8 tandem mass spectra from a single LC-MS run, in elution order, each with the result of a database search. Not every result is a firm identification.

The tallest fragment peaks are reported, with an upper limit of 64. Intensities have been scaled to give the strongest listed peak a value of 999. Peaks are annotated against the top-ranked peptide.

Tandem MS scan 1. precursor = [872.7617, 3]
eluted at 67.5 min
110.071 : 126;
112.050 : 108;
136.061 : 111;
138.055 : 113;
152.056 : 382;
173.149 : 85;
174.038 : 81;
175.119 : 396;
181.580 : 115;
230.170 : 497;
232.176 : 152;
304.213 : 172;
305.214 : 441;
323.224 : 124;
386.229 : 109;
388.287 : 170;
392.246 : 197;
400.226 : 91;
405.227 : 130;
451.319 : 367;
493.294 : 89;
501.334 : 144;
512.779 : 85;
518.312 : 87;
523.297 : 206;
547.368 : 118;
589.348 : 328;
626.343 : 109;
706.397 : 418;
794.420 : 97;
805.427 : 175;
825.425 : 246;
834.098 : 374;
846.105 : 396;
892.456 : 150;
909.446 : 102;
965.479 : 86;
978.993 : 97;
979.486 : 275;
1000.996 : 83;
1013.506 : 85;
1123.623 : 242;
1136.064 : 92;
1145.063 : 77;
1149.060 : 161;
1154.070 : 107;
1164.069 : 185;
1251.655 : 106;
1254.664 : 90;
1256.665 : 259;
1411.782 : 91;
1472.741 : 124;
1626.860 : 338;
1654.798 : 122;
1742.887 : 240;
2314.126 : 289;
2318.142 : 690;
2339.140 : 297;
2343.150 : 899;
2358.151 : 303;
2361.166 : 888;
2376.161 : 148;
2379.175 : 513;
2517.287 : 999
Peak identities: {"175.119": "y1 +R", "405.227": "y3 +MV", "518.312": "y4 +I", "589.348": "y5 +A", "805.427": "y7 +SE", "892.456": "y8 +S", "979.486": "y9 +S", "1411.782": "y10 +K(tmtpro)", "706.397": "y10²⁺", "1742.887": "y13 +DTD", "978.993": "y15²⁺ +VD", "392.246": "b1 +(tmtpro)-S", "493.294": "b2 +T", "1013.506": "y16-H3PO4²⁺", "965.479": "b13-H3PO4²⁺", "1000.996": "b14-H3PO4²⁺", "305.214": "cleaved tag"}
Top candidate: (tmtpro)-STS(ph)VDDTDK(tmtpro)SSSEAIMVR
Chance of being right: 55%
Alternative assignments: (tmtpro)-STSVDDT(ph)DK(tmtpro)SSSEAIMVR, 45%
Too few site-determining ions to place the modification firmly.
Measured neutral mass: 2615.263 Da

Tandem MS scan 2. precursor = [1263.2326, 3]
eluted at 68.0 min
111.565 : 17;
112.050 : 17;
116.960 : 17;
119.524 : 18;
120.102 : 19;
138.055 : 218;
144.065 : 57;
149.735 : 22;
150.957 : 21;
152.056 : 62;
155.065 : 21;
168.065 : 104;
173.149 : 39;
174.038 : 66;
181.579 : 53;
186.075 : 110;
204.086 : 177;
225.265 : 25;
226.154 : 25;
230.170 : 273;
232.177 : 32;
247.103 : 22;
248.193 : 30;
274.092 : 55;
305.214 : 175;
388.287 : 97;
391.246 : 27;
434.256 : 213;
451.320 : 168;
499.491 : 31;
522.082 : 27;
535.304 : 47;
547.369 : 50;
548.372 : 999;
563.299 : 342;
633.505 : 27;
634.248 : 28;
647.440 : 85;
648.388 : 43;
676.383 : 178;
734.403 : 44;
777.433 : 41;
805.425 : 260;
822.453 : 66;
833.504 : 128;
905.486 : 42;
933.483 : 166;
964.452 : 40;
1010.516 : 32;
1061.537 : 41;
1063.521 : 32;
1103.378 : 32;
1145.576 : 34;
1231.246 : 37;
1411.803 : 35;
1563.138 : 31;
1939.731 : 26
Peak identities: {"451.320": "y1 +K(tmtpro)", "548.372": "y2 +P", "647.440": "y3 +V", "833.504": "y5 +GE", "434.256": "b1 +(tmtpro)-E", "563.299": "b2 +E", "676.383": "b3 +L", "805.425": "b4 +E", "933.483": "b5 +Q", "1061.537": "b6 +Q", "535.304": "a2", "648.388": "a3", "777.433": "a4", "905.486": "a5", "734.403": "internal K(tmtpro)DGE", "305.214": "cleaved tag"}
Top candidate: (tmtpro)-EELEQQT(ph)DGDC(cam)DEEDDDK(tmtpro)DGEVPK(tmtpro)
Chance of being right: 90%
Error: -0.0 ppm
Share of listed intensity explained: 58%
Measured neutral mass: 3786.676 Da
Order not shown by the fragments: T7-D19, G20-E21

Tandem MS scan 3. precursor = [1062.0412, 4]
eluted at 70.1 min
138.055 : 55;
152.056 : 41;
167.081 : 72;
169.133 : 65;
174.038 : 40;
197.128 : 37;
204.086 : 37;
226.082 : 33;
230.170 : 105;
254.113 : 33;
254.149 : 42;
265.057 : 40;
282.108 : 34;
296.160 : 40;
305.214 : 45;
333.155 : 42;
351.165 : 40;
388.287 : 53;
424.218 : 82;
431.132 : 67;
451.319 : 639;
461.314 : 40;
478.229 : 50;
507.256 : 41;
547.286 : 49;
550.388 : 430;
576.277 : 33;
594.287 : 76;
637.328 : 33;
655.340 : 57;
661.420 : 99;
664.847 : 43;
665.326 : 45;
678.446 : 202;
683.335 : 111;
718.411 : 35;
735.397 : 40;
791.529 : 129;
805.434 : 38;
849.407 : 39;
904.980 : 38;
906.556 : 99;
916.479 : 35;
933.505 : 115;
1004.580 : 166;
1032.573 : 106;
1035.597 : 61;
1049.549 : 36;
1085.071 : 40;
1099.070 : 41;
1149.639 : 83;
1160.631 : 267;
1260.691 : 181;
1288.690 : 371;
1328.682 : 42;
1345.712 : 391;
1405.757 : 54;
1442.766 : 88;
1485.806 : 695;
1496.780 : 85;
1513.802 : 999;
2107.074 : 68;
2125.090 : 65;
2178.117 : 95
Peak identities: {"451.319": "y1 +K(tmtpro)", "550.388": "y2 +V", "678.446": "y3 +Q", "791.529": "y4 +L", "906.556": "y5 +D", "1035.597": "y6 +E", "1149.639": "y7 +N", "1405.757": "y10 +GAQ", "461.314": "b1 +(tmtpro)-R", "718.411": "b3 +QE", "933.505": "b5 +SQ", "1032.573": "b6 +V", "1160.631": "b7 +Q", "1288.690": "b8 +Q", "1345.712": "b9 +G", "1442.766": "b10 +P", "1513.802": "b11 +A", "904.980": "b14²⁺ +PPT", "2125.090": "b17 +QTS", "661.420": "y3-NH3", "916.479": "b5-NH3", "1328.682": "b9-NH3", "664.847": "b9-NH3²⁺", "1496.780": "b11-NH3", "2107.074": "b17-H2O", "2178.117": "b18-H2O", "1004.580": "a6", "1260.691": "a8", "1485.806": "a11", "169.133": "internal PV-CO", "197.128": "internal PV", "254.149": "internal PVG", "265.057": "internal PS(ph)", "296.160": "internal PPT", "424.218": "internal PPTQ", "305.214": "cleaved tag"}
Top candidate: (tmtpro)-RQESQVQQGPAPPTQTSAPSPS(ph)PVGAQNEDLQVK(tmtpro)
Chance of being right: 45%
Alternative assignments: (tmtpro)-RQESQVQQGPAPPTQTSAPS(ph)PSPVGAQNEDLQVK(tmtpro), 45%; (tmtpro)-RQESQVQQGPAPPTQTS(ph)APSPSPVGAQNEDLQVK(tmtpro), 5%
Too few site-determining ions to place the modification firmly.
Measured neutral mass: 4244.136 Da

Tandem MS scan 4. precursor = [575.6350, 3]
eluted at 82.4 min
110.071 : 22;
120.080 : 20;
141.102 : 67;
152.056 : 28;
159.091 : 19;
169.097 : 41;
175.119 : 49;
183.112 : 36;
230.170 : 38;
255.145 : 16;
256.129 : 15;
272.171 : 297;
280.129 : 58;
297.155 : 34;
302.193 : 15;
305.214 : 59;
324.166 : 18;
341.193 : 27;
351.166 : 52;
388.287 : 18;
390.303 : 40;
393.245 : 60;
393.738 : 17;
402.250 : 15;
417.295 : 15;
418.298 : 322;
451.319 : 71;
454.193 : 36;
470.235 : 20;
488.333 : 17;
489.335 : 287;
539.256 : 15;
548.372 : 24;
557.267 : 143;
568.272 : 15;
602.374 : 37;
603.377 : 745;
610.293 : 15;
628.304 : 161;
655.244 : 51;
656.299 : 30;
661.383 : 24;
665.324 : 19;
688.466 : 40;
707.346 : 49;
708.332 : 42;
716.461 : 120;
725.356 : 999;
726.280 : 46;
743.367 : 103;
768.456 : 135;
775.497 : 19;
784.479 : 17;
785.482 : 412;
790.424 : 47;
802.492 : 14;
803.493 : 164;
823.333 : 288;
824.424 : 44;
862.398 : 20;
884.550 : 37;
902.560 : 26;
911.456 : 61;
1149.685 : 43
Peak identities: {"175.119": "y1 +R", "272.171": "y2 +P", "655.244": "y5 +SES(ph)", "726.280": "y6 +A", "823.333": "y7 +P", "418.298": "b1 +(tmtpro)-L", "489.335": "b2 +A", "603.377": "b3 +N", "716.461": "b4 +I", "803.493": "b5 +S", "902.560": "b6 +V", "255.145": "y2-NH3", "341.193": "y3-H3PO4", "470.235": "y4-H3PO4", "557.267": "y5-H3PO4", "628.304": "y6-H3PO4", "725.356": "y7-H3PO4", "824.424": "y8-H3PO4", "911.456": "y9-H3PO4", "785.482": "b5-H2O", "884.550": "b6-H2O", "390.303": "a1", "688.466": "a4", "775.497": "a5", "141.102": "internal PA-CO", "169.097": "internal PA", "256.129": "internal PAS", "305.214": "cleaved tag"}
Top candidate: (tmtpro)-LANISVPASES(ph)PR
Chance of being right: 98%
Error: +0.1 ppm
Share of listed intensity explained: 79%
Measured neutral mass: 1723.883 Da
Order not shown by the fragments: S9-S11

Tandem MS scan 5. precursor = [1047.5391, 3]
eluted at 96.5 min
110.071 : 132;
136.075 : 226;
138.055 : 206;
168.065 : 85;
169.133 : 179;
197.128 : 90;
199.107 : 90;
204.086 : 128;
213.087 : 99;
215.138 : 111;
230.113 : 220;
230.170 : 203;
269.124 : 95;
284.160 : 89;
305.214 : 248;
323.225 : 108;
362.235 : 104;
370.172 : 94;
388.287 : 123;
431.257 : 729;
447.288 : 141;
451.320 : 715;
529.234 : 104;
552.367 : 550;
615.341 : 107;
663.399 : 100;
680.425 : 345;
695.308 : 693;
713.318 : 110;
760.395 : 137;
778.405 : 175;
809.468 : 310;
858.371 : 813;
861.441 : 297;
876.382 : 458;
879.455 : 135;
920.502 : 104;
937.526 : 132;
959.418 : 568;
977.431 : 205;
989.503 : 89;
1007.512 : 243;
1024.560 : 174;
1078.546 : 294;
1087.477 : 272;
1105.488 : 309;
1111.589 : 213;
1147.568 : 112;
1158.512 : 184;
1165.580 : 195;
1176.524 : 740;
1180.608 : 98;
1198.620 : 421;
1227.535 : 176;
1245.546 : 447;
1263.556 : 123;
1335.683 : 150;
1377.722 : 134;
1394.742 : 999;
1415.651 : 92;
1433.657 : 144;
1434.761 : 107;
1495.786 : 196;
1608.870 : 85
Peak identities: {"451.320": "y1 +K(tmtpro)", "552.367": "y2 +T", "680.425": "y3 +Q", "809.468": "y4 +E", "937.526": "y5 +Q", "1024.560": "y6 +S", "1111.589": "y7 +S", "1198.620": "y8 +S", "1394.742": "y10 +PV", "1495.786": "y11 +T", "1608.870": "y12 +L", "362.235": "b1 +(tmtpro)-G", "529.234": "b2 +S(ph)", "713.318": "b4 +PS", "876.382": "b5 +Y", "977.431": "b6 +T", "1105.488": "b7 +Q", "1176.524": "b8 +A", "1263.556": "b9 +S", "1433.657": "b11 +LG", "663.399": "y3-NH3", "920.502": "y5-NH3", "1180.608": "y8-H2O", "1377.722": "y10-NH3", "431.257": "b2-H3PO4", "615.341": "b4-H3PO4", "695.308": "b4-H2O", "778.405": "b5-H3PO4", "858.371": "b5-H2O", "879.455": "b6-H3PO4", "959.418": "b6-H2O", "1007.512": "b7-H3PO4", "1087.477": "b7-H2O", "1078.546": "b8-H3PO4", "1158.512": "b8-H2O", "1165.580": "b9-H3PO4", "1245.546": "b9-H2O", "1335.683": "b11-H3PO4", "1415.651": "b11-H2O", "1434.761": "b12-H3PO4", "169.133": "internal PV-CO", "197.128": "internal PV", "199.107": "internal TP", "215.138": "internal LT", "230.113": "internal TQ", "284.160": "internal PVS", "136.075": "imm(Y)", "305.214": "cleaved tag"}
Top candidate: (tmtpro)-GS(ph)PSYTQASLGVLTPVSSSQEQTK(tmtpro)
Chance of being right: 99%
Error: +0.6 ppm
Share of listed intensity explained: 86%
Measured neutral mass: 3139.595 Da
Order not shown by the fragments: P3-S4, L10-G11, P15-V16

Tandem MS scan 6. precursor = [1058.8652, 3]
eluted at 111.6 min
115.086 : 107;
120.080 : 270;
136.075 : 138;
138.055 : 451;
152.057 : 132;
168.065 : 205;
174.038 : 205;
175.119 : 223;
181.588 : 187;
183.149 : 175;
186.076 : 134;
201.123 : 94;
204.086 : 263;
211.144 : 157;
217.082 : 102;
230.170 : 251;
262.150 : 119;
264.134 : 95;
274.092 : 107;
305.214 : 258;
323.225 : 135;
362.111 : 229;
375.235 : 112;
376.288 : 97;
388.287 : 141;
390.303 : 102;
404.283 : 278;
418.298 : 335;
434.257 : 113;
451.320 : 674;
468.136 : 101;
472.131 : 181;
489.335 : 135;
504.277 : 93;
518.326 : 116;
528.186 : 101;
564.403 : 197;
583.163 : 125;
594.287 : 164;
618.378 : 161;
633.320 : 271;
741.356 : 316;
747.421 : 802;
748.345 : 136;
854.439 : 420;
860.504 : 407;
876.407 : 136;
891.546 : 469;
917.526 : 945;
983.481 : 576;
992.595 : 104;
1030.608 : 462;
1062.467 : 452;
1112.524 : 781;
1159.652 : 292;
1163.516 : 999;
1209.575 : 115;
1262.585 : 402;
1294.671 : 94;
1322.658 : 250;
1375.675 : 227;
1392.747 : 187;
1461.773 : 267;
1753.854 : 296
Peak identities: {"451.320": "y1 +K(tmtpro)", "564.403": "y2 +L", "891.546": "y5 +PTE", "992.595": "y6 +T", "1392.747": "y10", "1753.854": "y13 +PPS(ph)", "434.257": "b1 +(tmtpro)-E", "594.287": "b2 +C(cam)", "741.356": "b3 +F", "854.439": "b4 +L", "983.481": "b5 +E", "1112.524": "b6 +E", "1209.575": "b7 +P", "1322.658": "b8 +L", "1461.773": "y11-H3PO4", "1294.671": "a8", "362.111": "internal PPS(ph)", "120.080": "imm(F)", "305.214": "cleaved tag"}
Top candidate: (tmtpro)-EC(cam)FLEEPLVPPS(ph)PSSETPTELK(tmtpro)
Chance of being right: 80%
Alternative assignments: (tmtpro)-EC(cam)FLEEPLVPPSPSS(ph)ETPTELK(tmtpro), 10%; (tmtpro)-EC(cam)FLEEPLVPPSPS(ph)SETPTELK(tmtpro), 5%
Too few site-determining ions to place the modification firmly.
Measured neutral mass: 3173.574 Da

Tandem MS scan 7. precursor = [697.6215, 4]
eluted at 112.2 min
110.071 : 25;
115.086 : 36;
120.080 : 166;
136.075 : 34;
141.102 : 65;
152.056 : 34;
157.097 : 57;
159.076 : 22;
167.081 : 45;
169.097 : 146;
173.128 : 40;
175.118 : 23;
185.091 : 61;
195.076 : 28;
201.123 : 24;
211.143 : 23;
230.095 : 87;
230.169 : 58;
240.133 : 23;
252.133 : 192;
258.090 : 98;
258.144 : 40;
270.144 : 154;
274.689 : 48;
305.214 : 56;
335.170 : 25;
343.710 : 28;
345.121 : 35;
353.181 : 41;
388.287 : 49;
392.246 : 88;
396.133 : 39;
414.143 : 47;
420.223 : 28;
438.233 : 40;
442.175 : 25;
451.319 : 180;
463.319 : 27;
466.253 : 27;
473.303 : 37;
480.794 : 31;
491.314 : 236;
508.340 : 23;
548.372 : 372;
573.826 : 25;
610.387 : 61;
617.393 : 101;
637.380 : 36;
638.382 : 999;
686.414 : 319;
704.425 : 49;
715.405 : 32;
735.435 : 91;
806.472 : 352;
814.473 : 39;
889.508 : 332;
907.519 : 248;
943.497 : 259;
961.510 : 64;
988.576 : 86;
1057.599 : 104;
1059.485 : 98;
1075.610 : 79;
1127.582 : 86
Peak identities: {"451.319": "y1 +K(tmtpro)", "548.372": "y2 +P", "274.689": "y2²⁺", "1059.485": "y6", "392.246": "b1 +(tmtpro)-S", "491.314": "b2 +V", "638.382": "b3 +F", "735.435": "b4 +P", "806.472": "b5 +A", "907.519": "b6 +T", "617.393": "y3-H3PO4", "704.425": "y4-H3PO4", "961.510": "y6-H3PO4", "473.303": "b2-H2O", "889.508": "b6-H2O", "988.576": "b7-H2O", "1075.610": "b8-H2O", "463.319": "a2", "610.387": "a3", "141.102": "internal PA-CO", "157.097": "internal PS-CO", "159.076": "internal SA", "167.081": "internal PS-H2O", "169.097": "internal PA", "173.128": "internal TV-CO", "185.091": "internal PS", "201.123": "internal TV", "211.143": "internal LP", "230.095": "internal PC(cam)-CO", "240.133": "internal VSA-H2O", "252.133": "internal PAT-H2O", "258.090": "internal PC(cam)", "258.144": "internal VSA", "270.144": "internal PAT", "345.121": "internal SPC(cam)", "353.181": "internal PAPS", "442.175": "internal PSPC(cam)", "120.080": "imm(F)", "305.214": "cleaved tag"}
Top candidate: (tmtpro)-SVFPATVSAVLPAPSPC(cam)SS(ph)PK(tmtpro)
Chance of being right: 95%
Error: -0.2 ppm
Share of listed intensity explained: 77%
Measured neutral mass: 2786.457 Da
Order not shown by the fragments: V7-S15, P16-S19

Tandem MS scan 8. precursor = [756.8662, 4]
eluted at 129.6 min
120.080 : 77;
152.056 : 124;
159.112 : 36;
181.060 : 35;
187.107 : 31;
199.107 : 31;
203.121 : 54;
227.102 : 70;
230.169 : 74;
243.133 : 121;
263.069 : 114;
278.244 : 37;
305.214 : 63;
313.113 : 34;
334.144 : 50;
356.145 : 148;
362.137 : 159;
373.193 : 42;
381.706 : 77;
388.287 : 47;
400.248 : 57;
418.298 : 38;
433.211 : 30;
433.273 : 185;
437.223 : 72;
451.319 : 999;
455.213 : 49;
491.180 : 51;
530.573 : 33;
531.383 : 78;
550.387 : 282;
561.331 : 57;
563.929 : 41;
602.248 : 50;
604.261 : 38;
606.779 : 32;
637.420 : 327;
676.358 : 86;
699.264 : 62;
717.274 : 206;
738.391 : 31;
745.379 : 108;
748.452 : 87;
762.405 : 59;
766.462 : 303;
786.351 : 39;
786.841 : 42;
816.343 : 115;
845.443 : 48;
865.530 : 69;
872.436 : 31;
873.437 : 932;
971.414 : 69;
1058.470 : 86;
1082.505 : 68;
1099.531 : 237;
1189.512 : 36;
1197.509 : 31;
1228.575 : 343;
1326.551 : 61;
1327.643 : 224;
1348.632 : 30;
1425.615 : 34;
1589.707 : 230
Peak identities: {"451.319": "y1 +K(tmtpro)", "550.387": "y2 +V", "637.420": "y3 +S", "766.462": "y4 +E", "865.530": "y5 +V", "433.273": "b1 +(tmtpro)-Q", "561.331": "b2 +Q", "676.358": "b3 +D", "971.414": "b5 +S(ph)Q", "1197.509": "b7 +PE", "1326.551": "b8 +E", "1425.615": "b9 +V", "748.452": "y4-H2O", "745.379": "b4-H3PO4", "873.437": "b5-H3PO4", "1099.531": "b7-H3PO4", "1228.575": "b8-H3PO4", "1327.643": "b9-H3PO4", "1589.707": "b11-H3PO4", "159.112": "internal SV-CO", "187.107": "internal SV", "199.107": "internal PE-CO", "227.102": "internal PE", "243.133": "internal LE", "263.069": "internal M(ox)D", "356.145": "internal PEE", "362.137": "internal VM(ox)D", "455.213": "internal PEEV", "491.180": "internal EVM(ox)D", "602.248": "internal PEEVM(ox)", "717.274": "internal PEEVM(ox)D", "305.214": "cleaved tag"}
Top candidate: (tmtpro)-QQDS(ph)QPEEVM(ox)DVLEMVESVK(tmtpro)
Chance of being right: 90%
Alternative assignments: (tmtpro)-QQDS(ph)QPEEVMDVLEM(ox)VESVK(tmtpro), 10%
Too few site-determining ions to place the modification firmly.
Error: -0.3 ppm
Share of listed intensity explained: 77%
Measured neutral mass: 3023.436 Da
Order not shown by the fragments: S4-Q5, P6-E7, M10-M15

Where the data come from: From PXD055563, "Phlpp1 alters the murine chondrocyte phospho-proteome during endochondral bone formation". Sample origin: Mus musculus. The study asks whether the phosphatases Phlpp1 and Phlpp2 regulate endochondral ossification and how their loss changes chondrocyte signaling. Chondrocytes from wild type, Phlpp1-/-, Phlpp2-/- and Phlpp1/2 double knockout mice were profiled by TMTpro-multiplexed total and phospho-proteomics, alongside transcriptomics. Digestion enzyme: trypsin. Instrument = Orbitrap Fusion Lumos.